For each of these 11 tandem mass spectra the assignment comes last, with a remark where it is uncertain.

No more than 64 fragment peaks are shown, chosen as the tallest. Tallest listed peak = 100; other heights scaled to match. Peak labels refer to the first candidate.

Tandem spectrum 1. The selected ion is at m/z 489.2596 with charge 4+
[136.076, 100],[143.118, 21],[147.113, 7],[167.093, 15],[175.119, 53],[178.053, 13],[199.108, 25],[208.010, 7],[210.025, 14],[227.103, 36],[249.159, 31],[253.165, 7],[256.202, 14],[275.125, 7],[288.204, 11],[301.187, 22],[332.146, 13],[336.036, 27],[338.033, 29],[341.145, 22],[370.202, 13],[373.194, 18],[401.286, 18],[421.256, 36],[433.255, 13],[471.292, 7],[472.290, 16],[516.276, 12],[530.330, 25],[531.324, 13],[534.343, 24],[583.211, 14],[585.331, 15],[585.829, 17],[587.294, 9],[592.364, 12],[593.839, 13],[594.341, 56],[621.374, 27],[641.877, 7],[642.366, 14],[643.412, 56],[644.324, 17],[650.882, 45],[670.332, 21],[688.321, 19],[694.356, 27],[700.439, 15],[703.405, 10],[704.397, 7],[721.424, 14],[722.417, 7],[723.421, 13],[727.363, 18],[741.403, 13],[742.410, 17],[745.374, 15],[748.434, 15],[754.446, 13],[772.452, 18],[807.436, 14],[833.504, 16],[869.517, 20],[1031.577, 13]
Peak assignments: 167.093 [a(1)] | 175.119 [y(1)] | 288.204 [y(2)] | 332.146 [b(2)] | 341.145 [int. PEN] | 373.194 [b(7)++] | 401.286 [y(3)] | 530.330 [y(4)] | 643.412 [y(5)] | 644.324 [b(6)] | 727.363 [b(7)-H2O] | 745.374 [b(7)] | 754.446 [y(6)-H2O] | 772.452 [y(6)] | 869.517 [y(7)]
Shortlist:
#1 [Carbamidomethyl]-HHLGAATPENPEIELLR (prob. 30%)
#2 HH[Carbamidomethyl]LGAATPENPEIELLR (prob. 15%)
#3 H[Carbamidomethyl]HLGAATPENPEIELLR (prob. 15%)
#4 another sequence or form (prob. 40%)
Positional isomers that this scan does not fully resolve.

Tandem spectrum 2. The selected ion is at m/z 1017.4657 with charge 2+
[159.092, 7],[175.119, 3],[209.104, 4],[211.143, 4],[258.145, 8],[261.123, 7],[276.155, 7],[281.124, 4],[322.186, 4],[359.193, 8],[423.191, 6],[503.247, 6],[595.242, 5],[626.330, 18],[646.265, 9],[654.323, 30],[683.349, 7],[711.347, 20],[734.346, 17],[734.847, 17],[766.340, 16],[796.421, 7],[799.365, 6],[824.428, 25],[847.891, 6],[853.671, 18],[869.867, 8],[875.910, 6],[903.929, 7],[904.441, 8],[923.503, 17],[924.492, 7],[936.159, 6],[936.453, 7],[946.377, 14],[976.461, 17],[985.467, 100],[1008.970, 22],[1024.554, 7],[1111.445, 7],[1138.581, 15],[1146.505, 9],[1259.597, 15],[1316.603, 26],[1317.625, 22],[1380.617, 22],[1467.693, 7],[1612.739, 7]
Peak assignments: 159.092 [immonium W] | 258.145 [y(2)-H2O] | 261.123 [b(2)] | 276.155 [y(2)] | 359.193 [y(3)-CH4SO] | 423.191 [y(3)] | 503.247 [b(4)] | 595.242 [y(4)] | 646.265 [y(5)-CH4SO] | 654.323 [b(11)-NH3++] | 711.347 [b(12)-H2O++] | 734.346 [y(12)-CH4SO++] | 734.847 [y(12)-CH4SO++ isotope] | 766.340 [y(12)++] | 923.503 [b(8)] | 985.467 [prec-CH4SO++] | 1008.970 [prec-NH3++] | 1024.554 [b(9)] | 1111.445 [y(8)] | 1138.581 [b(10)] | 1467.693 [y(12)-CH4SO]
Shortlist:
#1 YPIEHGIITNWDD[Carbamidomethyl]M[Oxidation]EK (prob. 70%)
#2 another sequence or form (prob. 30%)

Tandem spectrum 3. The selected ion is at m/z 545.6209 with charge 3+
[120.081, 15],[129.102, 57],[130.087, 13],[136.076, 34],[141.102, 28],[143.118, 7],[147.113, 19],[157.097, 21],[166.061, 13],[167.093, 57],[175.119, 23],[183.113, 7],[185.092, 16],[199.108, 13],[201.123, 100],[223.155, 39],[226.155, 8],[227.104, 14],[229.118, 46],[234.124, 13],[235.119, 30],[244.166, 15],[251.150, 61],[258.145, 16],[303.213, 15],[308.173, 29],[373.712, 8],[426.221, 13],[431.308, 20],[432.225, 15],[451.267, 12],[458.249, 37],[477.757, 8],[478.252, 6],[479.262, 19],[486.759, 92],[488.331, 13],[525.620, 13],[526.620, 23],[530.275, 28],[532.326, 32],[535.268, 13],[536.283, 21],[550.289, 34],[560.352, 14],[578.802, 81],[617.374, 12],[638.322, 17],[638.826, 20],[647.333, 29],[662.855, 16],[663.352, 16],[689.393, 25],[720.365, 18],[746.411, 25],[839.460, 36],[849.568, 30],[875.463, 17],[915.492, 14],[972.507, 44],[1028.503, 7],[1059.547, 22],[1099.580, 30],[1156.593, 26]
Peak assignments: 129.102 [y(1)-H2O] | 130.087 [y(1)-NH3] | 147.113 [y(1)] | 157.097 [int. PS-CO] | 185.092 [int. PS] | 199.108 [int. PE-CO] | 201.123 [a(2)] | 223.155 [int. LH-CO] | 227.104 [int. PE] | 229.118 [b(2)] | 235.119 [int. HP] | 251.150 [int. LH] | 303.213 [y(2)] | 373.712 [y(5)++] | 451.267 [a(4)] | 477.757 [y(7)-H2O++] | 479.262 [b(4)] | 486.759 [y(7)++] | 488.331 [y(3)] | 530.275 [y(8)++] | 578.802 [y(9)++] | 617.374 [y(4)] | 638.322 [y(10)-H2O++] | 638.826 [y(10)-H2O++ isotope] | 647.333 [y(10)++] | 663.352 [b(6)] | 746.411 [y(5)] | 875.463 [y(6)] | 972.507 [y(7)] | 1059.547 [y(8)] | 1156.593 [y(9)]
Shortlist:
#1 DLLHPSPEEEK[Carbamidomethyl]RK (prob. 35%)
#2 DLLHPSPEE[Carbamidomethyl]EKRK (prob. 20%)
#3 DLLHPSPEEE[Carbamidomethyl]KRK (prob. 15%)
#4 another sequence or form (prob. 30%)
Positional isomers that this scan does not fully resolve.

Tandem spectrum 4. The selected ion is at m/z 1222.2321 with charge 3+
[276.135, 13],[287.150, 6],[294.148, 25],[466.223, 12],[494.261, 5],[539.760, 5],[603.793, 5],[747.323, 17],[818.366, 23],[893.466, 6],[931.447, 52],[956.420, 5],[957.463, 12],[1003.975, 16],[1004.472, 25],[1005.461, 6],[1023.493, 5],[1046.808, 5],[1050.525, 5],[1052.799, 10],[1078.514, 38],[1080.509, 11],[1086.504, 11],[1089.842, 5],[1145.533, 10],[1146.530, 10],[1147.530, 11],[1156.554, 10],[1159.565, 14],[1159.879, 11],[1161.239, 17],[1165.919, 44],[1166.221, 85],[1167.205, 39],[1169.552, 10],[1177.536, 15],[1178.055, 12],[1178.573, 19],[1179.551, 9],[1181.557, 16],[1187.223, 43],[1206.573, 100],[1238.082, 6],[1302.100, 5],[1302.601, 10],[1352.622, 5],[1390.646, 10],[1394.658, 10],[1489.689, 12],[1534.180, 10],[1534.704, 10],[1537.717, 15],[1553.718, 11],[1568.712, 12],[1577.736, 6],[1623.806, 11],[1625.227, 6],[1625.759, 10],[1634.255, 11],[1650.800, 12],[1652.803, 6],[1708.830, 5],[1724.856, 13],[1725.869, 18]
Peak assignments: 466.223 [b(7)++] | 539.760 [b(8)++] | 603.793 [b(9)++] | 747.323 [b(5)] | 818.366 [b(6)] | 931.447 [b(7)] | 1050.525 [a(8)] | 1078.514 [b(8)] | 1178.573 [a(9)] | 1206.573 [b(9)] | 1537.717 [y(13)]
Shortlist:
#1 [Carbamidomethyl]-FRC[Carbamidomethyl]PEALFQPC[Carbamidomethyl]FLGMESC[Carbamidomethyl]GIHETTFNSIMK (prob. 20%)
#2 FRC[Carbamidomethyl]PE[Carbamidomethyl]ALFQPC[Carbamidomethyl]FLGMESC[Carbamidomethyl]GIHETTFNSIMK (prob. 15%)
#3 another sequence or form (prob. 65%)
Positional isomers that this scan does not fully resolve.

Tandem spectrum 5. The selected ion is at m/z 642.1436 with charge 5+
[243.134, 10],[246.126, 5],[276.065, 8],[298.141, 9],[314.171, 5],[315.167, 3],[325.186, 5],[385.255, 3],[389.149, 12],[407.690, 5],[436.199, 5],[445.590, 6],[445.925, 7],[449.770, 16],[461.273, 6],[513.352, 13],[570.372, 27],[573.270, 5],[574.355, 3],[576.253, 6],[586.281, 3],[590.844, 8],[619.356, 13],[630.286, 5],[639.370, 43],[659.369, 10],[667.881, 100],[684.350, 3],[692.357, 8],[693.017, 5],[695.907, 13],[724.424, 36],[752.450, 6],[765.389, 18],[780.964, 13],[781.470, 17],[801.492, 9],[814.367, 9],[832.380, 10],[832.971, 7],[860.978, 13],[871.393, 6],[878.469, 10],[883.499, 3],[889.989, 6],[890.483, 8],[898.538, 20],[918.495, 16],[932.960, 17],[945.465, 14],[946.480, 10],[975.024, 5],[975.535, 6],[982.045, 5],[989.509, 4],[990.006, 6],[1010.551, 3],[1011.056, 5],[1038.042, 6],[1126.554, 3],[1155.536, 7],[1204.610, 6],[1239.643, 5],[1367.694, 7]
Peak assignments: 243.134 [int. LE] | 276.065 [int. DC[Carbamidomethyl]] | 314.171 [int. LEA] | 385.255 [y(3)] | 389.149 [int. LDC[Carbamidomethyl]] | 407.690 [b(9)-H2O++] | 445.590 [y(11)+++] | 445.925 [y(11)+++ isotope] | 570.372 [y(4)] | 573.270 [b(6)] | 619.356 [y(10)++] | 630.286 [b(7)] | 659.369 [y(11)-NH3++] | 667.881 [y(11)++] | 724.424 [y(12)++] | 780.964 [y(13)++] | 781.470 [y(13)++ isotope] | 814.367 [b(9)-H2O] | 832.380 [b(9)] | 860.978 [y(14)++] | 883.499 [y(7)] | 918.495 [y(15)++] | 945.465 [b(10)] | 975.024 [y(16)++] | 1010.551 [y(17)++] | 1011.056 [y(17)++ isotope]
Shortlist:
#1 KDGNASGTTLLEALDC[Carbamidomethyl]ILPPTRPTDK[Carbamidomethyl]PLR (prob. 50%)
#2 KDGNASGTTLLEALDC[Carbamidomethyl]ILPPTRPTD[Carbamidomethyl]KPLR (prob. 20%)
#3 another sequence or form (prob. 30%)
Positional isomers that this scan does not fully resolve.

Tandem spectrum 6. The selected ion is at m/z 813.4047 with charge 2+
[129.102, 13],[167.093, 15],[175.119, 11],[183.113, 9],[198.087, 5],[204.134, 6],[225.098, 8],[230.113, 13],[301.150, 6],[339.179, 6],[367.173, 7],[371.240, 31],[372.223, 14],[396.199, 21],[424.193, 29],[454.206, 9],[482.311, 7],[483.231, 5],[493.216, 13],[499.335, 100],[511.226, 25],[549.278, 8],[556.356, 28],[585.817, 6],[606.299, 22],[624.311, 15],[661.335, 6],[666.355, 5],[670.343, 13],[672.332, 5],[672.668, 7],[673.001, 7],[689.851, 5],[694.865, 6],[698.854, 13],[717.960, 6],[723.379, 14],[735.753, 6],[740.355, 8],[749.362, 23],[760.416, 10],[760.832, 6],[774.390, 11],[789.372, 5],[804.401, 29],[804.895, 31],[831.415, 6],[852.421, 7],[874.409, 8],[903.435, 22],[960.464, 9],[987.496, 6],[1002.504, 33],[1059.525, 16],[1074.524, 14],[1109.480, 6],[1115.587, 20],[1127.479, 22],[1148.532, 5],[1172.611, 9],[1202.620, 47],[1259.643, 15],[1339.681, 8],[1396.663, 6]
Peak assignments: 129.102 [y(1)-H2O] | 198.087 [b(2)-H2O] | 225.098 [int. HS] | 396.199 [a(4)] | 424.193 [b(4)] | 482.311 [y(4)-NH3] | 483.231 [a(5)] | 493.216 [b(5)-H2O] | 499.335 [y(4)] | 511.226 [b(5)] | 606.299 [b(6)-H2O] | 624.311 [b(6)] | 661.335 [y(11)-H2O++] | 670.343 [y(11)++] | 723.379 [b(7)] | 740.355 [b(13)++] | 774.390 [y(6)] | 804.401 [prec-H2O++] | 804.895 [prec-NH3++] | 852.421 [b(8)] | 903.435 [y(7)] | 1002.504 [y(8)] | 1115.587 [y(9)] | 1127.479 [b(10)] | 1202.620 [y(10)] | 1339.681 [y(11)]
Shortlist:
#1 [Carbamidomethyl]-ASAHSIVEC[Carbamidomethyl]DPVRK (prob. 70%)
#2 another sequence or form (prob. 30%)

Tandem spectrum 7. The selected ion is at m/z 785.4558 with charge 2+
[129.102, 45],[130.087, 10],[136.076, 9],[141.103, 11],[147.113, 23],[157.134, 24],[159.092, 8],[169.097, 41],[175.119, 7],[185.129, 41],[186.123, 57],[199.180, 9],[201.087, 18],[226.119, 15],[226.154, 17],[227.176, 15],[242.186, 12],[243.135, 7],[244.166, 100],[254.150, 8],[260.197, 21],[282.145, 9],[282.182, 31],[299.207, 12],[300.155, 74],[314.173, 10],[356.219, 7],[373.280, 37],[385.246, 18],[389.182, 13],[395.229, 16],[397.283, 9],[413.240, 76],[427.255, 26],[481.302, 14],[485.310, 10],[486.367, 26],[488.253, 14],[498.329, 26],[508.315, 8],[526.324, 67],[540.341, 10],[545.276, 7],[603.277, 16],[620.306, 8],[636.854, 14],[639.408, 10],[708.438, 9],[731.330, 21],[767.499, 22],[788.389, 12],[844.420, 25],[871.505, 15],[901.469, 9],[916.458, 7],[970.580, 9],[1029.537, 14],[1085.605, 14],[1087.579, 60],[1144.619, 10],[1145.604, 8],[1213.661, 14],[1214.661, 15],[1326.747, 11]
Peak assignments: 129.102 [y(1)-H2O] | 130.087 [y(1)-NH3] | 136.076 [immonium Y] | 147.113 [y(1)] | 157.134 [a(2)] | 185.129 [b(2)] | 226.154 [y(2)-H2O] | 244.166 [y(2)] | 389.182 [int. PQY] | 427.255 [b(7)-H2O++] | 485.310 [y(4)] | 488.253 [int. PQYV] | 603.277 [int. PQYVD] | 636.854 [y(10)++] | 708.438 [b(6)] | 871.505 [b(7)] | 970.580 [b(8)] | 1085.605 [b(9)] | 1087.579 [y(9)] | 1213.661 [b(10)] | 1214.661 [b(10) isotope] | 1326.747 [b(11)]
Shortlist:
#1 AIIK[Carbamidomethyl]PQYVDQIPK (prob. 75%)
#2 another sequence or form (prob. 25%)

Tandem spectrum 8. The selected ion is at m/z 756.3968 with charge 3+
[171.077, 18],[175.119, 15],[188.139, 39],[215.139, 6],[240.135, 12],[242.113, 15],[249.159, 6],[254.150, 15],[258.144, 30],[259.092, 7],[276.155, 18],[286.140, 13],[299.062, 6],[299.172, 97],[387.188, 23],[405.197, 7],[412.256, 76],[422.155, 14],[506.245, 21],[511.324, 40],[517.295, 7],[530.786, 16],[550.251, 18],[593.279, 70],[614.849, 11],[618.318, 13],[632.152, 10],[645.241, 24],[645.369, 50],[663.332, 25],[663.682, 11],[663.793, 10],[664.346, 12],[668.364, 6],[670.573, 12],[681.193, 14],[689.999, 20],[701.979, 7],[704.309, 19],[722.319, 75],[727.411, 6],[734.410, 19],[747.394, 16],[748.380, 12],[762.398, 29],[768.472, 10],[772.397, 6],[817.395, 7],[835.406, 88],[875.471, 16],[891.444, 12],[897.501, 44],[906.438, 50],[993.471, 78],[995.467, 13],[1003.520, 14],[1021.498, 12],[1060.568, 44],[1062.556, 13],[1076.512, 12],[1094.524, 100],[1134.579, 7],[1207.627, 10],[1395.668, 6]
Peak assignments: 215.139 [int. IT] | 258.144 [y(2)-H2O] | 259.092 [int. EE] | 276.155 [y(2)] | 299.172 [b(2)] | 387.188 [y(3)-H2O] | 405.197 [y(3)] | 412.256 [b(3)] | 422.155 [int. EEY] | 506.245 [y(4)] | 511.324 [b(4)] | 530.786 [b(8)++] | 550.251 [int. KEEY] | 593.279 [y(5)] | 704.309 [y(6)-H2O] | 722.319 [y(6)] | 817.395 [y(7)-H2O] | 835.406 [y(7)] | 897.501 [b(7)] | 906.438 [y(8)] | 993.471 [y(9)] | 1060.568 [b(8)] | 1076.512 [y(10)-H2O] | 1094.524 [y(10)]
Shortlist:
#1 [Carbamidomethyl]-LQLVKEEYITSALESTEEK (prob. 75%)
#2 another sequence or form (prob. 25%)

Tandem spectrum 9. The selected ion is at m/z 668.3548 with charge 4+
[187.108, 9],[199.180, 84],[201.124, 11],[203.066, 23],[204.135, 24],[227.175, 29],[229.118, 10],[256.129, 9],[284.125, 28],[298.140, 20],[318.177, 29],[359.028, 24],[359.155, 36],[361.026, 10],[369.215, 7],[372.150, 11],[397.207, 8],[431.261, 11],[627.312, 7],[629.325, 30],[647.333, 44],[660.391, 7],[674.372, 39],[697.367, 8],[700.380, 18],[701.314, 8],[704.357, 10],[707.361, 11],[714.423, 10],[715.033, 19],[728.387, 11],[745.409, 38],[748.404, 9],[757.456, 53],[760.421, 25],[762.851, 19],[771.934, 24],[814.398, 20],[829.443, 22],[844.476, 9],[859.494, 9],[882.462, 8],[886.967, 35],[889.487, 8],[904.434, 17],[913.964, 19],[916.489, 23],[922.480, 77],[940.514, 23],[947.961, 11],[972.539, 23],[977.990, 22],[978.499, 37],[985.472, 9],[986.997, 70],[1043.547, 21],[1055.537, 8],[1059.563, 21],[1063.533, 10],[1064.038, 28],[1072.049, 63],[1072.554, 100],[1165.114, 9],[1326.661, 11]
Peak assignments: 187.108 [y(2)-NH3] | 199.180 [a(2)] | 201.124 [int. IS] | 203.066 [int. DS] | 204.135 [y(2)] | 227.175 [b(2)] | 229.118 [int. LD] | 318.177 [y(3)] | 359.155 [int. DSVG] | 431.261 [y(4)] | 629.325 [y(6)-H2O] | 647.333 [y(6)] | 714.423 [y(12)++] | 715.033 [y(19)+++] | 760.421 [y(7)] | 771.934 [y(13)++] | 829.443 [y(14)++] | 859.494 [y(8)] | 886.967 [y(15)++] | 913.964 [y(16)-NH3++] | 922.480 [y(16)++] | 977.990 [y(17)-H2O++] | 978.499 [y(17)-NH3++] | 986.997 [y(17)++] | 1043.547 [y(18)++] | 1063.533 [y(19)-NH3++] | 1072.049 [y(19)++] | 1072.554 [y(19)++ isotope] | 1165.114 [y(21)++]
Shortlist:
#1 ILDSVGIEADDDRLNK[Carbamidomethyl]VISELNGK (prob. 65%)
#2 ILDSVGIEADDD[Carbamidomethyl]RLNKVISELNGK (prob. 5%)
#3 another sequence or form (prob. 30%)
Positional isomers that this scan does not fully resolve.

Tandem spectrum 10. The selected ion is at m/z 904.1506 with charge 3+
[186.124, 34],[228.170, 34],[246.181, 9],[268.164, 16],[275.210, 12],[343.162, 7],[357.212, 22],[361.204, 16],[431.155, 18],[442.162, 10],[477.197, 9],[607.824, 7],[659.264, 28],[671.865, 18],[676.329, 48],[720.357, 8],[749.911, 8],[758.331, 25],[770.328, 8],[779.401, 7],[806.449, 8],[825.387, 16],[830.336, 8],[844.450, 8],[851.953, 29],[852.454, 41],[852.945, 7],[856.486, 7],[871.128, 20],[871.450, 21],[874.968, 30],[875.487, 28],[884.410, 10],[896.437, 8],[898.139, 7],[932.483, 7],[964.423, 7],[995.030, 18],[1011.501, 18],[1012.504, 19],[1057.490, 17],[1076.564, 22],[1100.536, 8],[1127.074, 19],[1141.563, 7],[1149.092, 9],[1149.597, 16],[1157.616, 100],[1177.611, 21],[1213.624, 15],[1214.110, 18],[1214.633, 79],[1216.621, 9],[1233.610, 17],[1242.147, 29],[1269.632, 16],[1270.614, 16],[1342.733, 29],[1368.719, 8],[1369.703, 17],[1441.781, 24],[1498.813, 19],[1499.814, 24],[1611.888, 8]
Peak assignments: 228.170 [b(2)] | 275.210 [y(2)] | 357.212 [b(3)] | 442.162 [int. YYD] | 607.824 [y(10)++] | 671.865 [y(11)++] | 676.329 [b(12)-NH3++] | 749.911 [y(13)++] | 806.449 [y(14)++] | 871.128 [y(22)+++] | 898.139 [prec-H2O+++] | 995.030 [y(17)++] | 1076.564 [y(18)++] | 1127.074 [y(19)++] | 1177.611 [y(20)++] | 1214.633 [y(10)] | 1233.610 [y(21)-NH3++] | 1242.147 [y(21)++] | 1269.632 [b(11)] | 1342.733 [y(11)] | 1368.719 [b(12)] | 1441.781 [y(12)] | 1498.813 [y(13)] | 1499.814 [y(13) isotope] | 1611.888 [y(14)]
Shortlist:
#1 VKETTYYDVLGVKPNATQE[Carbamidomethyl]ELKK (prob. 15%)
#2 VKETTYYDVLGVKPNATQEE[Carbamidomethyl]LKK (prob. 15%)
#3 VKETTYYDVLGVK[Carbamidomethyl]PNATQEELKK (prob. 15%)
#4 another sequence or form (prob. 55%)
Positional isomers that this scan does not fully resolve.

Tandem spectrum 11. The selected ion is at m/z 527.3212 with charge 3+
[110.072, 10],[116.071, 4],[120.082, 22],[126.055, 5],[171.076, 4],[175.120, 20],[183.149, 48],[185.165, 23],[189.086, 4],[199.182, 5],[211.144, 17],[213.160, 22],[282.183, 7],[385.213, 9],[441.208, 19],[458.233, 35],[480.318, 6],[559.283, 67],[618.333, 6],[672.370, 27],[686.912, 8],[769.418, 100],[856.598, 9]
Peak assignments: 175.120 [y(1)] | 183.149 [int. IP-CO] | 185.165 [a(2)] | 211.144 [int. IP] | 213.160 [b(2)] | 385.213 [y(6)++] | 441.208 [y(3)-NH3] | 458.233 [y(3)] | 480.318 [b(5)-H2O] | 559.283 [y(4)] | 672.370 [y(5)] | 769.418 [y(6)]
Shortlist:
#1 VLLATLSIPITPE[Carbamidomethyl]R (prob. 40%)
#2 another sequence or form (prob. 60%)

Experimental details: Sample from Homo sapiens. Sample details: strain: HEK293T; material: cells; treatment: paclitaxel (mitotic arrest); time: mitosis; medium: DMEM with 10% fetal bovine serum; extract: anti-FLAG immunoprecipitation, in-gel digest. Proteolysis: trypsin. Spectra were recorded on Q Exactive HF using HCD fragmentation.